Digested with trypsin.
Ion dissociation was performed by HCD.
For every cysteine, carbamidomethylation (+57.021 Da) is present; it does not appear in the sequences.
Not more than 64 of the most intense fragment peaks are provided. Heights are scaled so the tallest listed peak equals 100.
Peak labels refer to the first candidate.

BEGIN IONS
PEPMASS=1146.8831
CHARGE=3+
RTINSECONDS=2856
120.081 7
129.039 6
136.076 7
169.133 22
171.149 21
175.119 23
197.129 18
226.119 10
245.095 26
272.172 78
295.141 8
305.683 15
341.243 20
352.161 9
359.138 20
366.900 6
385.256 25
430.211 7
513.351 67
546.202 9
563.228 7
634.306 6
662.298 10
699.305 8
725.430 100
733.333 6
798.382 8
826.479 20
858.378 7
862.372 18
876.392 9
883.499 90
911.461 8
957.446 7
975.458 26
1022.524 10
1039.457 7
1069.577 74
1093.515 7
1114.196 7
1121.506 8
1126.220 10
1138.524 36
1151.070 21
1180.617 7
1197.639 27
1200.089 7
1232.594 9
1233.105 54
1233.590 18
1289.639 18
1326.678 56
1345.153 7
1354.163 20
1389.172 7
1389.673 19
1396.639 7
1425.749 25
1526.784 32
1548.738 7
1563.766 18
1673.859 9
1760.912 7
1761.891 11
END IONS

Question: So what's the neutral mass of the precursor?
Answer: The neutral mass is 3437.627 Da, from (m/z − 1.00728) × 3.

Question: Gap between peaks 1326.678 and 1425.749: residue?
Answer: The distance between the peaks is 99.071, which fits the residue mass of valine (V), 99.068.

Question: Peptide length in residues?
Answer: The peptide has 31 residues.

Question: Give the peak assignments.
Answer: 175.119 [y1+ +R], 272.172 [y2+ +P], 385.256 [y3+ +L], 513.351 [y4+ +K], 725.430 [y6+ +PD], 826.479 [y7+ +T], 883.499 [y8+ +G], 1069.577 [y9+ +W], 1197.639 [y10+ +Q], 1326.678 [y11+ +E], 1425.749 [y12+ +V], 1526.784 [y13+ +T], 1673.859 [y14+ +F], 1760.912 [y15+ +S], 1151.070 [y21++], 1232.594 [y22++ +Y], 1389.172 [y25++ +AEL], 197.129 [b2+ +VP], 662.298 [b6+], 733.333 [b7+ +A], 862.372 [b8+ +E], 975.458 [b9+ +L], 1138.524 [b10+ +Y], 305.683 [y5-H2O++], 1180.617 [y10-NH3+], 1345.153 [y24-NH3++], 798.382 [b8-CH4SO+], 911.461 [b9-CH4SO+], 957.446 [b9-H2O+], 1121.506 [b10-NH3+], 169.133 [a2+], 634.306 [a6+], 226.119 [int. PQ], 245.095 [int. PM[Oxidation]], 359.138 [int. PM[Oxidation]N], 563.228 [int. PM[Oxidation]NGF], 120.081 [immonium F], 136.076 [immonium Y], 1389.673 [y25++ isotope]

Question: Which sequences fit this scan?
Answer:
1. VPM[Oxidation]NGFAELYGSNGPQSFTVEQWGTPDKLPR (confident, 99%)

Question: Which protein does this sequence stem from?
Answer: E3 ubiquitin-protein ligase NEDD4 (Nedd4, P46935), residues 820 to 850.

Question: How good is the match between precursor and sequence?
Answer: From the calculated m/z, 1146.8856, an error of -2.2 ppm follows.

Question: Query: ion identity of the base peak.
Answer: m/z: 725.430 | Ion: y6+ | Description: the last 6 residues (PDKLPR), charge 1+

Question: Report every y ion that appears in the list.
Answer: y1, y2, y3, y4, y6, y7, y8, y9, y10, y11, y12, y13, y14, y15, y21, y22 and y25.